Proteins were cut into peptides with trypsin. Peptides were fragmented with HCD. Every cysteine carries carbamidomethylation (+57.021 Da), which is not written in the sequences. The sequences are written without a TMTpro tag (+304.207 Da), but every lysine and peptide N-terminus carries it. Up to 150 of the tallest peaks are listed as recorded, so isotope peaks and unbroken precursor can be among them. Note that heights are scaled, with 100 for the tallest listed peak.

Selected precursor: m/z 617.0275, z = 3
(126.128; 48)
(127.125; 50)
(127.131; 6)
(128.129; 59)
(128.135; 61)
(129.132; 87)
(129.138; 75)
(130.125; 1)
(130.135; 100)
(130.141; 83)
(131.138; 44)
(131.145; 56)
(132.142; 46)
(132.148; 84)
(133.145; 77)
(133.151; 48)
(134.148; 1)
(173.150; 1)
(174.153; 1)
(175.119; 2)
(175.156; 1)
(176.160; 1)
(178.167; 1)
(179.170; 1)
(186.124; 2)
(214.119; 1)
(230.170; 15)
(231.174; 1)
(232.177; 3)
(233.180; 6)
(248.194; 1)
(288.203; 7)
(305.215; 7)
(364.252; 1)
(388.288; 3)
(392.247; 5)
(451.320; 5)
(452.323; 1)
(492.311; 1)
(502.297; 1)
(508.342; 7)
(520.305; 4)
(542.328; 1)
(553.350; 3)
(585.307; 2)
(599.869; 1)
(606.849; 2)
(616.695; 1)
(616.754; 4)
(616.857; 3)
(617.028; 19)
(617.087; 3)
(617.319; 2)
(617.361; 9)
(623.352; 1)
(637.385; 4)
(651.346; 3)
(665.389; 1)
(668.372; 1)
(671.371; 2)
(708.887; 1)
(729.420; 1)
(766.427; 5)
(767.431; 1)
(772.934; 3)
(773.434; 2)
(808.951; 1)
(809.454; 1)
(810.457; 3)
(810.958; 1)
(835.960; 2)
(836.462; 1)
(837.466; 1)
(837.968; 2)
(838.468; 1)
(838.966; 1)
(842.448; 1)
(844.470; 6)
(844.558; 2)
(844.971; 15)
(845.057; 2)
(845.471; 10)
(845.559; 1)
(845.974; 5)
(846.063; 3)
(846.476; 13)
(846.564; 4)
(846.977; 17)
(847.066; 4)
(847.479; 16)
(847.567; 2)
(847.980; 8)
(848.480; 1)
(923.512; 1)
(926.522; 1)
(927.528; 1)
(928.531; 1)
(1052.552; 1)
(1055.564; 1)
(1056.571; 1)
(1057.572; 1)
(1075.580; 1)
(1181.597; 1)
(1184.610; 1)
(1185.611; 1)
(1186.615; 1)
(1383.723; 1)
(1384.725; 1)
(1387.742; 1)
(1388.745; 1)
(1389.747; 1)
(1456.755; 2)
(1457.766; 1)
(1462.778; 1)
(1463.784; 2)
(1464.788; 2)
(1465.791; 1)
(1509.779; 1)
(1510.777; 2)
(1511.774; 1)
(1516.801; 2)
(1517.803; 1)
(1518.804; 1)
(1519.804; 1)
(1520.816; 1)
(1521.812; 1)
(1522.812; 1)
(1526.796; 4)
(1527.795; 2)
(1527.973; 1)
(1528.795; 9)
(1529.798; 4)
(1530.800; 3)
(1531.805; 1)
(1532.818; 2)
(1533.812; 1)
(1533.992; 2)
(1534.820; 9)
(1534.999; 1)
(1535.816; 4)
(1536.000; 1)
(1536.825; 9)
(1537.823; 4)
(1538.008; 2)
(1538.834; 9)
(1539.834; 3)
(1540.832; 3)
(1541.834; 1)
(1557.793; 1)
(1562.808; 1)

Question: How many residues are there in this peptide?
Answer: Residues: 8.

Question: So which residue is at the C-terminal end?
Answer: K, that is, lysine.

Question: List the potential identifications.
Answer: SQMKEEGK, probability 0.99

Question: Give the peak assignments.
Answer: 130.14 [reporter ion]; 129.13 [reporter ion]; 132.15 [reporter ion]; 130.14 [reporter ion]; 133.15 [reporter ion]; 129.14 [reporter ion]; 128.14 [reporter ion]; 128.13 [reporter ion]; 131.15 [reporter ion]; 127.13 [reporter ion]; 133.15 [reporter ion]; 126.13 [reporter ion]; 132.14 [reporter ion]; 131.14 [reporter ion]; 617.03 [prec+++]; 617.36 [prec+++ 13C]; 305.22 [intact tag]; 508.34 [y2]; 127.13 [reporter ion]; 451.32 [y1]; 766.43 [y4]; 392.25 [b1]; 637.39 [y3]; 520.31 [b2]; 651.35 [b3]; 671.37 [b6++]; 606.85 [b5++]; 452.32 [y1 13C]; 542.33 [b4++]; 665.39 [y6++]; 623.35 [a3]; 502.30 [b2-H2O]; 599.87 [y5++]; 729.42 [y7++]; 134.15 [reporter ion]; 364.25 [a1]; 767.43 [y4 13C]; 492.31 [a2]

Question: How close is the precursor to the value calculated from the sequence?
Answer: The computed m/z is 617.0272; the error is therefore +0.5 ppm.

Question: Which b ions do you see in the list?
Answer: b1, b2, b3, b4, b5 and b6.

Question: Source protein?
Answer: Zinc finger CCCH-type antiviral protein 1 (ZC3HAV1, Q7Z2W4, Homo sapiens), residues 776 to 783.